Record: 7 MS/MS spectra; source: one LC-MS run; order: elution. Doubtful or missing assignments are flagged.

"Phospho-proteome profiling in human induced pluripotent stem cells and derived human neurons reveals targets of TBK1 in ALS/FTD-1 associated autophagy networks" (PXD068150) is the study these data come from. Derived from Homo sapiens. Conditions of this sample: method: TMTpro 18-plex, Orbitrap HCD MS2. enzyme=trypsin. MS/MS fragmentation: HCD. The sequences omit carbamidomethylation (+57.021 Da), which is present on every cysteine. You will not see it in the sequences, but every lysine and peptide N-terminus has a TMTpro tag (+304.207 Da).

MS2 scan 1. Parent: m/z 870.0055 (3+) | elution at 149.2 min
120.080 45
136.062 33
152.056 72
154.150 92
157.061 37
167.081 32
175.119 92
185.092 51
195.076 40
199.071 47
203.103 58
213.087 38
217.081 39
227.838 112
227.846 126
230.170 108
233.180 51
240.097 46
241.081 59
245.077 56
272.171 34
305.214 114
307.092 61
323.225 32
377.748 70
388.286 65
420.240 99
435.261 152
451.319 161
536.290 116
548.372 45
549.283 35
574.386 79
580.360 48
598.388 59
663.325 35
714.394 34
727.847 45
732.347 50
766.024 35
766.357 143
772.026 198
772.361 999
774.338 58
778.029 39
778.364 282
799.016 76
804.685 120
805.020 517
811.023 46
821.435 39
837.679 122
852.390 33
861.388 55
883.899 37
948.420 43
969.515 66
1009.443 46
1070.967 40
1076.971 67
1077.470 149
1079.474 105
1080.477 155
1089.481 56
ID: DENS[Phospho]ESES[Phospho]DS[Phospho]DDRFK
Estimated probability: 45%
Also possible: DENS[Phospho]ES[Phospho]ES[Phospho]DSDDRFK 30%; DENSES[Phospho]ES[Phospho]DS[Phospho]DDRFK 15%
Too few site-determining ions to place the modification firmly.
Assignments (top candidate):
120.080 45 imm(F)
136.062 33 ?
152.056 72 ?
154.150 92 ?
157.061 37 ?
167.081 32 ?
175.119 92 ?
185.092 51 ?
195.076 40 ?
199.071 47 ?
203.103 58 ?
213.087 38 ?
217.081 39 ?
227.838 112 ?
227.846 126 ?
230.170 108 ?
233.180 51 ?
240.097 46 ?
241.081 59 ?
245.077 56 ?
272.171 34 ?
305.214 114 tag ion
307.092 61 ?
323.225 32 ?
377.748 70 y3^2+
388.286 65 ?
420.240 99 b1
435.261 152 y4^2+
451.319 161 y1
536.290 116 ?
548.372 45 ?
549.283 35 b2
574.386 79 ?
580.360 48 ?
598.388 59 y2
663.325 35 b3
714.394 34 ?
727.847 45 ?
732.347 50 b4-H3PO4
766.024 35 ?
766.357 143 ?
772.026 198 ?
772.361 999 ?
774.338 58 ?
778.029 39 ?
778.364 282 ?
799.016 76 ?
804.685 120 ?
805.020 517 ?
811.023 46 ?
821.435 39 ?
837.679 122 ?
852.390 33 ?
861.388 55 b5-H3PO4
883.899 37 ?
948.420 43 b6-H3PO4
969.515 66 ?
1009.443 46 ?
1070.967 40 ?
1076.971 67 ?
1077.470 149 b7-H3PO4
1079.474 105 ?
1080.477 155 ?
1089.481 56 ?

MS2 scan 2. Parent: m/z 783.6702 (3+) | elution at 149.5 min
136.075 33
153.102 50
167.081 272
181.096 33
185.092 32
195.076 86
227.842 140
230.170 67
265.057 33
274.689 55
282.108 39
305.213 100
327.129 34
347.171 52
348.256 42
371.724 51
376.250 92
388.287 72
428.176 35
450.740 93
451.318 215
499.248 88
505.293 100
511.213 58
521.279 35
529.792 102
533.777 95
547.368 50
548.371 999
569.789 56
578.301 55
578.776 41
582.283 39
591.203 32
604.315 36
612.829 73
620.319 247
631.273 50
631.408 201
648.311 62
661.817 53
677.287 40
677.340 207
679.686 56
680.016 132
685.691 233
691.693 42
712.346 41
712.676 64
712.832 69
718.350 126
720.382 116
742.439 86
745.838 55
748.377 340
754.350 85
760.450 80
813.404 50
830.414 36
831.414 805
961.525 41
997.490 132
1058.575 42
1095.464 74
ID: AEDGAT[Phospho]PS[Phospho]PSNET[Phospho]PK
Estimated probability: 95%
Also possible: none found
Monoisotopic mass: 2347.9873 Da
Mass error: +0.6 ppm
Intensity explained: 61%
Assignments:
136.075 33 ?
153.102 50 ?
167.081 272 int(PS-H2O)
181.096 33 ?
185.092 32 int(PS)
195.076 86 ?
227.842 140 ?
230.170 67 ?
265.057 33 int(PS[Phospho])
274.689 55 y2^2+
282.108 39 ?
305.213 100 tag ion
327.129 34 ?
347.171 52 ?
348.256 42 a1
371.724 51 ?
376.250 92 b1
388.287 72 ?
428.176 35 int(PSNE)
450.740 93 ?
451.318 215 y1
499.248 88 ?
505.293 100 b2
511.213 58 ?
521.279 35 ?
529.792 102 y7-H3PO4^2+
533.777 95 ?
547.368 50 ?
548.371 999 y2
569.789 56 ?
578.301 55 ?
578.776 41 y7^2+
582.283 39 ?
591.203 32 ?
604.315 36 ?
612.829 73 ?
620.319 247 b3
631.273 50 ?
631.408 201 y3-H3PO4
648.311 62 ?
661.817 53 y9-H3PO4^2+
677.287 40 ?
677.340 207 b4
679.686 56 ?
680.016 132 ?
685.691 233 ?
691.693 42 ?
712.346 41 ?
712.676 64 ?
712.832 69 ?
718.350 126 ?
720.382 116 a5
742.439 86 ?
745.838 55 ?
748.377 340 b5
754.350 85 ?
760.450 80 y4-H3PO4
813.404 50 ?
830.414 36 ?
831.414 805 b6-H3PO4
961.525 41 y6-H3PO4
997.490 132 ?
1058.575 42 y7-H3PO4
1095.464 74 b8-H3PO4

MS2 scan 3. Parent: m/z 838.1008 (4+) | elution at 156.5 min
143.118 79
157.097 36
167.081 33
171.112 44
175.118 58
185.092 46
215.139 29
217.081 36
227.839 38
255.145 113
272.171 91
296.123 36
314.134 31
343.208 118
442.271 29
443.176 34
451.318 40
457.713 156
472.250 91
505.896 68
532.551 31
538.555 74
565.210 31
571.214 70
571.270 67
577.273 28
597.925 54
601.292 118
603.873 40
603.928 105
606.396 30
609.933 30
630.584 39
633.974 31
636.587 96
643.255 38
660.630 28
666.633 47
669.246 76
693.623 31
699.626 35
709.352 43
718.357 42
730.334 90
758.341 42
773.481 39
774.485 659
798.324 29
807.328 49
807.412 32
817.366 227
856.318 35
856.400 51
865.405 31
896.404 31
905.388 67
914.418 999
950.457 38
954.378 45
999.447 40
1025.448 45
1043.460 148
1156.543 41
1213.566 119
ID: HRS[Phospho]S[Phospho]S[Phospho]TRS[Phospho]GGGDLTLGLEPSEEEAPR
Estimated probability: 25%
Also possible: HRS[Phospho]SS[Phospho]T[Phospho]RS[Phospho]GGGDLTLGLEPSEEEAPR 15%; HRS[Phospho]S[Phospho]ST[Phospho]RS[Phospho]GGGDLTLGLEPSEEEAPR 15%; HRS[Phospho]S[Phospho]S[Phospho]T[Phospho]RSGGGDLTLGLEPSEEEAPR 15%
Too few site-determining ions to place the modification firmly.
Assignments (top candidate):
143.118 79 int(LG-CO)
157.097 36 int(PS-CO)
167.081 33 int(PS-H2O)
171.112 44 int(LG)
175.118 58 y1
185.092 46 int(PS)
215.139 29 int(LT)
217.081 36 int(SE)
227.839 38 ?
255.145 113 y2-NH3
272.171 91 y2
296.123 36 int(EPS-H2O)
314.134 31 int(EPS)
343.208 118 y3
442.271 29 b1
443.176 34 int(EPSE)
451.318 40 ?
457.713 156 y8^2+
472.250 91 y4
505.896 68 ?
532.551 31 ?
538.555 74 ?
565.210 31 ?
571.214 70 ?
571.270 67 ?
577.273 28 ?
597.925 54 ?
601.292 118 y5
603.873 40 b12^3+
603.928 105 ?
606.396 30 ?
609.933 30 ?
630.584 39 ?
633.974 31 ?
636.587 96 ?
643.255 38 int(PSEEEA)
660.630 28 ?
666.633 47 ?
669.246 76 ?
693.623 31 ?
699.626 35 ?
709.352 43 ?
718.357 42 ?
730.334 90 y6
758.341 42 ?
773.481 39 ?
774.485 659 ?
798.324 29 ?
807.328 49 ?
807.412 32 ?
817.366 227 y7
856.318 35 b12-H3PO4^2+
856.400 51 ?
865.405 31 ?
896.404 31 y8-H2O
905.388 67 ?
914.418 999 y8
950.457 38 ?
954.378 45 ?
999.447 40 ?
1025.448 45 y9-H2O
1043.460 148 y9
1156.543 41 y10
1213.566 119 y11

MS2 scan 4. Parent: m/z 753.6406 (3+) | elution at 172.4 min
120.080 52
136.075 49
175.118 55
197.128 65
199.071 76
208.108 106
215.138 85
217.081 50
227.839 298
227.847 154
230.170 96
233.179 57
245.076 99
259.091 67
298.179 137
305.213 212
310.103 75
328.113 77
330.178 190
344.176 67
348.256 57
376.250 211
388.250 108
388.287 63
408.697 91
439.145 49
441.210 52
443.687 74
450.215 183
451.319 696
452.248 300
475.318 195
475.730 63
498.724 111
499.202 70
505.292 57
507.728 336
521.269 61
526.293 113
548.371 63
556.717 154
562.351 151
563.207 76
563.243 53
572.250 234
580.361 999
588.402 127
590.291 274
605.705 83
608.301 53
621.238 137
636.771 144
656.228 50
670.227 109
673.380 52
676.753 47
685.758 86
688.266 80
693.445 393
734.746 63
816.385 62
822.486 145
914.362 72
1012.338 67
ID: M[Oxidation]S[Phospho]S[Phospho]PET[Phospho]DEEIEK
Estimated probability: 95%
Also possible: none found
Monoisotopic mass: 2257.9001 Da
Mass error: -0.1 ppm
Intensity explained: 36%
Assignments:
120.080 52 ?
136.075 49 ?
175.118 55 ?
197.128 65 ?
199.071 76 ?
208.108 106 ?
215.138 85 ?
217.081 50 ?
227.839 298 ?
227.847 154 ?
230.170 96 ?
233.179 57 ?
245.076 99 ?
259.091 67 ?
298.179 137 ?
305.213 212 tag ion
310.103 75 ?
328.113 77 ?
330.178 190 ?
344.176 67 ?
348.256 57 ?
376.250 211 ?
388.250 108 ?
388.287 63 ?
408.697 91 ?
439.145 49 ?
441.210 52 ?
443.687 74 ?
450.215 183 ?
451.319 696 y1
452.248 300 b1
475.318 195 ?
475.730 63 ?
498.724 111 ?
499.202 70 ?
505.292 57 ?
507.728 336 ?
521.269 61 b2-H3PO4
526.293 113 ?
548.371 63 ?
556.717 154 ?
562.351 151 y2-H2O
563.207 76 ?
563.243 53 ?
572.250 234 ?
580.361 999 y2
588.402 127 ?
590.291 274 ?
605.705 83 ?
608.301 53 ?
621.238 137 ?
636.771 144 ?
656.228 50 ?
670.227 109 ?
673.380 52 ?
676.753 47 ?
685.758 86 ?
688.266 80 b3-H3PO4
693.445 393 y3
734.746 63 ?
816.385 62 ?
822.486 145 y4
914.362 72 b5-H3PO4
1012.338 67 b5

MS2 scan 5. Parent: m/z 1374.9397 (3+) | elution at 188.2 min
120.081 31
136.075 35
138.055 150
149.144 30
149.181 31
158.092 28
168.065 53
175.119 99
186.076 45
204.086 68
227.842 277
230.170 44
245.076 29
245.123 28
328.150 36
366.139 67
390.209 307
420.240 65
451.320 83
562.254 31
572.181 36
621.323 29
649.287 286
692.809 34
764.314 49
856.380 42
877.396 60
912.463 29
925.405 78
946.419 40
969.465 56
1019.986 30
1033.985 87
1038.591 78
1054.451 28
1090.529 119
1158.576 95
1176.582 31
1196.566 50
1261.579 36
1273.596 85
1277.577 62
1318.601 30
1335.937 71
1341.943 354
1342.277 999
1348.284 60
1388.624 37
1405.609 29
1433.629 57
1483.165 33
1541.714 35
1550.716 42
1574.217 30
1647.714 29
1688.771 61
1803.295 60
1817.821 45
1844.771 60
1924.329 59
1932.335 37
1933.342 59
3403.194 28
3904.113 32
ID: DSSSEDESSRPTEIIEIPDEDDDVLS[Phospho]IDSGDAGSR selected as M+1
Estimated probability: 99%
Also possible: none found
Monoisotopic mass: 4120.7930 Da
Intensity explained: 66%
Assignments:
120.081 31 ?
136.075 35 ?
138.055 150 ?
149.144 30 ?
149.181 31 ?
158.092 28 y1-NH3
168.065 53 ?
175.119 99 y1
186.076 45 ?
204.086 68 ?
227.842 277 ?
230.170 44 ?
245.076 29 int(ED)
245.123 28 y2-NH3
328.150 36 int(PTE)
366.139 67 ?
390.209 307 y4
420.240 65 b1
451.320 83 ?
562.254 31 y6
572.181 36 int(PDEDD)
621.323 29 ?
649.287 286 y7
692.809 34 b10^2+
764.314 49 y8
856.380 42 b13^2+
877.396 60 y9
912.463 29 ?
925.405 78 b6
946.419 40 y10-H3PO4
969.465 56 b15^2+
1019.986 30 ?
1033.985 87 b16^2+
1038.591 78 ?
1054.451 28 b7
1090.529 119 b17^2+
1158.576 95 y12-H3PO4
1176.582 31 ?
1196.566 50 b19^2+
1261.579 36 ?
1273.596 85 y13-H3PO4
1277.577 62 ?
1318.601 30 b21^2+
1335.937 71 ?
1341.943 354 precursor-H3PO4^3+
1342.277 999 precursor-H3PO4^3+ isotope
1348.284 60 ?
1388.624 37 y14-H3PO4
1405.609 29 ?
1433.629 57 b23^2+
1483.165 33 b24^2+
1541.714 35 ?
1550.716 42 ?
1574.217 30 b26-H3PO4^2+
1647.714 29 y30-H2O^2+
1688.771 61 ?
1803.295 60 ?
1817.821 45 b31-H3PO4^2+
1844.771 60 y18-H3PO4
1924.329 59 ?
1932.335 37 ?
1933.342 59 ?
3403.194 28 ?
3904.113 32 ?

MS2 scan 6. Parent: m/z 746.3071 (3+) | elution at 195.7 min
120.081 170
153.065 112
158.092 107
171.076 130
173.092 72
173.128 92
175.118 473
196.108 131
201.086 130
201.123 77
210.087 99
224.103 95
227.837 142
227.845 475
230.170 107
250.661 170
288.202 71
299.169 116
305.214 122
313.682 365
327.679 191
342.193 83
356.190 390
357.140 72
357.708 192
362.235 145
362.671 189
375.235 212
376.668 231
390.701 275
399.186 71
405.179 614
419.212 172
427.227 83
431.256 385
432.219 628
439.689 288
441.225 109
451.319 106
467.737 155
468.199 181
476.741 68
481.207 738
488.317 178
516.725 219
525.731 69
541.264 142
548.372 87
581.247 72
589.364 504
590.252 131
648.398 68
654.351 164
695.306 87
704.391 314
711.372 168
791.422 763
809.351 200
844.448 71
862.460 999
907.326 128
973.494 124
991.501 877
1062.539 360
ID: GS[Phospho]PS[Phospho]GGS[Phospho]TAEASDTLSIR
Estimated probability: 60%
Also possible: GS[Phospho]PS[Phospho]GGST[Phospho]AEASDTLSIR 40%
Too few site-determining ions to place the modification firmly.
Assignments (top candidate):
120.081 170 ?
153.065 112 ?
158.092 107 y1-NH3
171.076 130 ?
173.092 72 int(TA)
173.128 92 int(LS-CO)
175.118 473 y1
196.108 131 ?
201.086 130 int(AE)
201.123 77 int(LS)
210.087 99 ?
224.103 95 ?
227.837 142 ?
227.845 475 ?
230.170 107 ?
250.661 170 ?
288.202 71 y2
299.169 116 ?
305.214 122 tag ion
313.682 365 ?
327.679 191 ?
342.193 83 ?
356.190 390 ?
357.140 72 ?
357.708 192 ?
362.235 145 b1
362.671 189 ?
375.235 212 y3
376.668 231 ?
390.701 275 ?
399.186 71 ?
405.179 614 ?
419.212 172 ?
427.227 83 ?
431.256 385 b2-H3PO4
432.219 628 ?
439.689 288 ?
441.225 109 ?
451.319 106 ?
467.737 155 ?
468.199 181 ?
476.741 68 ?
481.207 738 ?
488.317 178 y4
516.725 219 ?
525.731 69 ?
541.264 142 ?
548.372 87 ?
581.247 72 ?
589.364 504 y5
590.252 131 ?
648.398 68 ?
654.351 164 ?
695.306 87 b4-H3PO4
704.391 314 y6
711.372 168 ?
791.422 763 y7
809.351 200 b6-H3PO4
844.448 71 y8-H2O
862.460 999 y8
907.326 128 b6
973.494 124 y9-H2O
991.501 877 y9
1062.539 360 y10

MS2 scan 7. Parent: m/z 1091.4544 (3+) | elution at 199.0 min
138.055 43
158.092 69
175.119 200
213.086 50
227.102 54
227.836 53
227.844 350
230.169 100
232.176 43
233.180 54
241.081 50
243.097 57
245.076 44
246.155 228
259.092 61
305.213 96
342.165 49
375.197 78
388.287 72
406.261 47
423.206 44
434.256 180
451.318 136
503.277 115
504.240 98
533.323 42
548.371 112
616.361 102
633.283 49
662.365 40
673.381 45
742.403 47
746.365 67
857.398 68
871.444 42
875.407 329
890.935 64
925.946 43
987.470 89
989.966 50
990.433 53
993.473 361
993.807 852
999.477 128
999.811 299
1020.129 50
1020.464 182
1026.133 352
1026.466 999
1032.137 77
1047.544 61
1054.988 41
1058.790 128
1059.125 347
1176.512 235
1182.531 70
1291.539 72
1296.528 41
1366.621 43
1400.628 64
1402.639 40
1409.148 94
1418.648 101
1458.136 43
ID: ES[Phospho]LGS[Phospho]EEES[Phospho]GKDWDELEEEAR
Estimated probability: 95%
Also possible: none found
Monoisotopic mass: 3271.3381 Da
Mass error: +1.0 ppm
Intensity explained: 33%
Assignments:
138.055 43 ?
158.092 69 y1-NH3
175.119 200 y1
213.086 50 ?
227.102 54 ?
227.836 53 ?
227.844 350 ?
230.169 100 ?
232.176 43 ?
233.180 54 ?
241.081 50 ?
243.097 57 ?
245.076 44 ?
246.155 228 y2
259.092 61 ?
305.213 96 tag ion
342.165 49 ?
375.197 78 y3
388.287 72 ?
406.261 47 a1
423.206 44 ?
434.256 180 b1
451.318 136 ?
503.277 115 b2-H3PO4
504.240 98 y4
533.323 42 ?
548.371 112 ?
616.361 102 b3-H3PO4
633.283 49 y5
662.365 40 ?
673.381 45 b4-H3PO4
742.403 47 ?
746.365 67 y6
857.398 68 y7-H2O
871.444 42 ?
875.407 329 y7
890.935 64 y12^2+
925.946 43 ?
987.470 89 ?
989.966 50 y14-H3PO4^2+
990.433 53 y8
993.473 361 ?
993.807 852 ?
999.477 128 ?
999.811 299 ?
1020.129 50 ?
1020.464 182 ?
1026.133 352 ?
1026.466 999 ?
1032.137 77 ?
1047.544 61 ?
1054.988 41 ?
1058.790 128 precursor-H3PO4^3+
1059.125 347 precursor-H3PO4^3+ isotope
1176.512 235 y9
1182.531 70 ?
1291.539 72 y10
1296.528 41 ?
1366.621 43 ?
1400.628 64 ?
1402.639 40 ?
1409.148 94 ?
1418.648 101 ?
1458.136 43 ?